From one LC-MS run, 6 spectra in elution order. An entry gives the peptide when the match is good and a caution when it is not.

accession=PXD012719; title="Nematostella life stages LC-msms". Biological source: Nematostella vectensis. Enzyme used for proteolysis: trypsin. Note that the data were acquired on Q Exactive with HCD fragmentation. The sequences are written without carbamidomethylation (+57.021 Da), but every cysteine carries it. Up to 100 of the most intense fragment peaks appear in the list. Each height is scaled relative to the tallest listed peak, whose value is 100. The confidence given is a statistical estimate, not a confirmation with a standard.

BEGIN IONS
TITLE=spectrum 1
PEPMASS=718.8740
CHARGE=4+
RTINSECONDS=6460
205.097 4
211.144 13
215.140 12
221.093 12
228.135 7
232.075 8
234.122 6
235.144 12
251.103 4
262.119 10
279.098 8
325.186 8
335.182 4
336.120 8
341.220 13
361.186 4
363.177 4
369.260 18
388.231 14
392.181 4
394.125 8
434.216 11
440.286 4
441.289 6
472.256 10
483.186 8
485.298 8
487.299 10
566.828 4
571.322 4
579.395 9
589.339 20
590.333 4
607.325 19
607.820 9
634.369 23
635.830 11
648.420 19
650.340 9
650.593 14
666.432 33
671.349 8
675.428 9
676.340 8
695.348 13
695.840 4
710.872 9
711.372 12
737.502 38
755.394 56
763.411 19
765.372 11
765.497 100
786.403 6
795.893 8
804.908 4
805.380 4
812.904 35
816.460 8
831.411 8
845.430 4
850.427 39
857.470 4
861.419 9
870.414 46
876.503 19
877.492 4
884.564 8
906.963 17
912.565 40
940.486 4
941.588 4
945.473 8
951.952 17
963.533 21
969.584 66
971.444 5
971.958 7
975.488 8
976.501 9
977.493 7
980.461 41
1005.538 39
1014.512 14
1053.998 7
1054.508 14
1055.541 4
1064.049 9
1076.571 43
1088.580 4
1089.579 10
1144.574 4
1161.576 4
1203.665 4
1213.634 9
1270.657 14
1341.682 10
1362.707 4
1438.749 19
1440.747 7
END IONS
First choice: IVRPLSVFGYDDAPAGHAELEFVNVR isolated at M+1
Confidence in the match: firm
Modifications: none
Calculated mass: 2870.4715 Da
Protein match: Acyl-CoA dehydrogenase family member 10 (NEMVEDRAFT_v1g102677, A7S305)
Observed mass: 2871.467 Da (M+1 peak)
Order not shown by the fragments: I1-R3, P4-L5, N24-R26
Matched peaks: 205.097 int(FG); 211.144 int(PL); 221.093 int(GY); 251.103 int(YD-CO); 279.098 int(YD); 336.120 int(GYD); 361.186 int(FVN); 363.177 int(PAGH); 369.260 b3; 388.231 y3; 394.125 int(YDD); 434.216 int(PAGHA); 483.186 int(FGYD); 485.298 b9++; 487.299 y4; 566.828 b10++; 579.395 b5; 607.325 y10++; 634.369 y5; 635.830 y11++; 648.420 b6-H2O; 666.432 b6; 671.349 y12++; 710.872 y13-H2O++; 711.372 y13-H2O++ M+1; 737.502 a7; 755.394 y14++; 763.411 y6; 765.497 b7; 812.904 y15++; 861.419 y16-H2O++; 870.414 y16++; 876.503 y7; 912.565 b8; 941.588 a9; 951.952 y17++; 969.584 b9; 971.958 y18-NH3++; 980.461 y18++; 1005.538 y8; 1053.998 y19++; 1054.508 y19++ M+1; 1076.571 y9; 1213.634 y10; 1270.657 y11; 1341.682 y12; 1362.707 b12; 1438.749 y13

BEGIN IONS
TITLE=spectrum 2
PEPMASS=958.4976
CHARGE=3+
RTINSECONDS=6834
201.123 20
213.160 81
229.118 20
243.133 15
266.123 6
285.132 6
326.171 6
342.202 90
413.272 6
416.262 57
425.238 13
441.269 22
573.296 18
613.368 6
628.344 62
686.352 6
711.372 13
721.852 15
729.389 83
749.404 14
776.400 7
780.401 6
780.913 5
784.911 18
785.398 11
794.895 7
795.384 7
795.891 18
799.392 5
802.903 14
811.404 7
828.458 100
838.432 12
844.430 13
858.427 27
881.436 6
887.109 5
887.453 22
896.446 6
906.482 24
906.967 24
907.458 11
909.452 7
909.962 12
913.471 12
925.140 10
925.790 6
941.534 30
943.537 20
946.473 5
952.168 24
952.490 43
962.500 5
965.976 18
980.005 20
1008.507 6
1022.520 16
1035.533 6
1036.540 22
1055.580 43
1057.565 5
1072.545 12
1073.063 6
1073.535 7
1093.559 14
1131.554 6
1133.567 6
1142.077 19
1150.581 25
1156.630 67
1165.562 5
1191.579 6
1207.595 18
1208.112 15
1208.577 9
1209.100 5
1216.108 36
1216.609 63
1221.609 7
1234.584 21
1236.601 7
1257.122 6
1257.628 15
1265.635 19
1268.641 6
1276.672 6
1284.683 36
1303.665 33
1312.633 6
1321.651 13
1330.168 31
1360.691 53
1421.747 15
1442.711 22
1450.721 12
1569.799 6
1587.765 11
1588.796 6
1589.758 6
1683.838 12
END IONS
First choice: VIEVMNNLFKDFHQTNIVTPDQIR isolated at M+2
Confidence in the match: firm
Modifications: none
Calculated mass: 2870.4749 Da
Protein match: Programmed cell death protein 4 (NEMVEDRAFT_v1g233387, A7SMV1)
Observed mass: 2872.471 Da (M+2 peak)
Order not shown by the fragments: V1-I2, P20-D21, Q22-R24
Matched peaks: 201.123 int(VT); 213.160 b2; 229.118 int(EV); 243.133 int(IE); 266.123 int(HQ); 285.132 int(FH); 342.202 b3; 413.272 a4; 416.262 y3; 441.269 b4; 628.344 y5; 686.352 b6; 711.372 y12++; 729.389 y6; 776.400 y13-NH3++; 784.911 y13++; 785.398 b13-H2O++; 828.458 y7; 858.427 b14++; 887.109 y22+++; 896.446 b8-NH3; 906.482 y15++; 913.471 b8; 941.534 y8; 952.168 parent-NH3+++; 965.976 b16++; 980.005 y16++; 1022.520 b17++; 1036.540 y17++; 1055.580 y9; 1093.559 y18++; 1142.077 y19-NH3++; 1150.581 y19++; 1156.630 y10; 1207.595 y20-NH3++; 1216.108 y20++; 1216.609 y20++ M+1; 1257.122 y21-NH3++; 1257.628 y21-NH3++ M+1; 1265.635 y21++; 1284.683 y11; 1303.665 b11; 1321.651 y22-NH3++; 1330.168 y22++; 1421.747 y12; 1450.721 b12; 1569.799 b13-H2O; 1683.838 y14

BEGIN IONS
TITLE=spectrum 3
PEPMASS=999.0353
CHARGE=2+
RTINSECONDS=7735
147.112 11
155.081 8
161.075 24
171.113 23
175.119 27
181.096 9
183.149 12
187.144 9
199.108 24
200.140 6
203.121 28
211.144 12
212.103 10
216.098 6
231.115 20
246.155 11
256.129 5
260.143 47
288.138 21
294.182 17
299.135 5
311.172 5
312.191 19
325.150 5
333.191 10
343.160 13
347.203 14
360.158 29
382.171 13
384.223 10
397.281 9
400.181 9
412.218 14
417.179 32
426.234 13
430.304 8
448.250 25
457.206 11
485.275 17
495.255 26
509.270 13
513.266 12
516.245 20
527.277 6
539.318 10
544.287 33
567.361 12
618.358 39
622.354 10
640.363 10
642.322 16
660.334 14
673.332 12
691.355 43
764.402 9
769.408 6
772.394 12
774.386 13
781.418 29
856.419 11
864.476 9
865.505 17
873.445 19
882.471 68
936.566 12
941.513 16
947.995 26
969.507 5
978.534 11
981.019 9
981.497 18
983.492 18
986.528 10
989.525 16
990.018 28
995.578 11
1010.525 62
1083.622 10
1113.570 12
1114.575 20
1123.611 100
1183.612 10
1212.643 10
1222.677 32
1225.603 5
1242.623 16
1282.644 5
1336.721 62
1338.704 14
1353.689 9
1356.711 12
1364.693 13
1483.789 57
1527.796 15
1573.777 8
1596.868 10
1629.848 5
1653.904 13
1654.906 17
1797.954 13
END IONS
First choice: TPGSGLFNVLQTYGLTTAR isolated at M+1
Confidence in the match: firm
Modifications: none
Calculated mass: 1995.0425 Da
Protein match: protein acetyllysine N-acetyltransferase (NEMVEDRAFT_v1g83259, A7RIU3)
Observed mass: 1996.056 Da (M+1 peak)
Order not shown by the fragments: G14-L15
Matched peaks: 155.081 int(PG); 171.113 a2; 175.119 y1; 181.096 b2-H2O; 199.108 b2; 246.155 y2; 256.129 b3; 299.135 int(PGSG); 325.150 b4-H2O; 343.160 b4; 347.203 y3; 382.171 b5-H2O; 400.181 b5; 412.218 int(PGSGL); 448.250 y4; 485.275 a6; 495.255 b6-H2O; 513.266 b6; 618.358 y6; 642.322 b7-H2O; 660.334 b7; 781.418 y7; 856.419 b9-NH3; 873.445 b9; 882.471 y8; 947.995 y18++; 969.507 b10-NH3; 986.528 b10; 989.525 parent-H2O++; 990.018 parent-NH3++; 1010.525 y9; 1123.611 y10; 1222.677 y11; 1336.721 y12; 1483.789 y13; 1596.868 y14; 1653.904 y15; 1654.906 y15 M+1; 1797.954 y17

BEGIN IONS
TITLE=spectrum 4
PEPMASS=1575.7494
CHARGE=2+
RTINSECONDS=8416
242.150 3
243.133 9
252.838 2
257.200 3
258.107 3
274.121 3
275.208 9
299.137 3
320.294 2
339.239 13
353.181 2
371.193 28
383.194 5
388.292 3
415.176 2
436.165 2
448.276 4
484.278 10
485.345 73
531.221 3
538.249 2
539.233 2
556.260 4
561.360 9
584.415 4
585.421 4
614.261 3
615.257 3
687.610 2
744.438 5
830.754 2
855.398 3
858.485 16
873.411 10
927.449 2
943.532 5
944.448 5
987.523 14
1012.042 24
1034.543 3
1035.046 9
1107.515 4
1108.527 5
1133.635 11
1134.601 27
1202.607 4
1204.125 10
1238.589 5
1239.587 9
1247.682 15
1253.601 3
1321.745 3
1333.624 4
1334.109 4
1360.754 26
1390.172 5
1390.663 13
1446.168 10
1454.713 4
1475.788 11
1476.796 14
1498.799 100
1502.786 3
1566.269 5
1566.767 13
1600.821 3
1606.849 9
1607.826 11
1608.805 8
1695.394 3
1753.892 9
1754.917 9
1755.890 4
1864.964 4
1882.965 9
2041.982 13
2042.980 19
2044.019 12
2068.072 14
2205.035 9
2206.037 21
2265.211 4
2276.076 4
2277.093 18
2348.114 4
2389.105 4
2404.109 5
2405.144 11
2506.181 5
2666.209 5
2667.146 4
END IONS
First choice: IEQLCTGAAYCQ[+0.9840]FMDLLFENCVPLKK isolated at M+1
Confidence in the match: good
Modifications: deamidation on Q12
Calculated mass: 3148.4742 Da
Protein match: Microtubule-associated protein RP/EB family member 1 (NEMVEDRAFT_v1g196354, A7RFB4)
Observed mass: 3149.484 Da (M+1 peak)
Order not shown by the fragments: I1-E2
Matched peaks: 242.150 int(QL); 243.133 b2; 258.107 int(EQ); 274.121 int(LC); 275.208 y2; 339.239 int(PLK); 353.181 b3-H2O; 371.193 b3; 388.292 y3; 484.278 b4; 485.345 y4; 531.221 int(EQLC); 584.415 y5; 585.421 y5 M+1; 744.438 y6; 855.398 b8-H2O; 858.485 y7; 873.411 b8; 944.448 b9; 987.523 y8; 1107.515 b10; 1108.527 b10 M+1; 1134.601 y9; 1247.682 y10; 1253.601 y21++; 1333.624 y22++; 1360.754 y11; 1390.172 y23++; 1390.663 y23++ M+1; 1475.788 y12; 1476.796 y12 M+1; 1566.269 parent-H2O++; 1566.767 parent-H2O++ M+1; 1606.849 y13; 1753.892 y14; 1864.964 y15-H2O; 1882.965 y15; 2042.980 y16; 2206.037 y17; 2277.093 y18; 2348.114 y19; 2405.144 y20; 2506.181 y21; 2666.209 y22

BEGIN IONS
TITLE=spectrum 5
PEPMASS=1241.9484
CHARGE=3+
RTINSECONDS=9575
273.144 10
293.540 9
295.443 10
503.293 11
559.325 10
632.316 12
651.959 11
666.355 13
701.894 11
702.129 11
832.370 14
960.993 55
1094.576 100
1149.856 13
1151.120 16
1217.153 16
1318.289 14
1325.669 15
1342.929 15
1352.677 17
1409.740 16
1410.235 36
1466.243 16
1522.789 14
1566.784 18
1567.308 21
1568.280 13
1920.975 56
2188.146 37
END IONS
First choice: MEDTLWQGLTDMLPGLPMGITAENLAEKYNITR isolated at M+2
Confidence in the match: good
Modifications: none
Calculated mass: 3720.8201 Da
Protein match: Uncharacterized protein (NEMVEDRAFT_v1g188937, A7SEN0)
Observed mass: 3722.823 Da (M+2 peak)
Order not shown by the fragments: M1-L5, W6-Q7, G8-M12, P14-L16, P17-I20, T21-K28, N30-R33
Matched peaks: 503.293 y4; 666.355 y5; 960.993 y17++; 1094.576 y20++; 1151.120 y21++; 1409.740 y26++; 1410.235 y26++ M+1; 1522.789 y13; 1566.784 y28++; 1920.975 y17; 2188.146 y20

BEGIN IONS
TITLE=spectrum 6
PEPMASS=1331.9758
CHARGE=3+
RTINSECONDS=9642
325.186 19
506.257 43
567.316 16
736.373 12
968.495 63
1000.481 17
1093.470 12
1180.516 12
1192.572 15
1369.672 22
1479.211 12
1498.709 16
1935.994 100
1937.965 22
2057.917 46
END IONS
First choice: MHTPNAFFFVDAMSSFGAVPLNLEGAQITYMVSSANK isolated at M+1
Confidence in the match: tentative
Observed mass: 3992.906 Da (M+1 peak)
Matched peaks: 325.186 int(PLN); 506.257 y5; 567.316 int(PLNLE); 736.373 y7; 968.495 y18++; 1000.481 y9; 1192.572 b10; 1369.672 y13; 1498.709 y14; 1935.994 y18; 2057.917 b19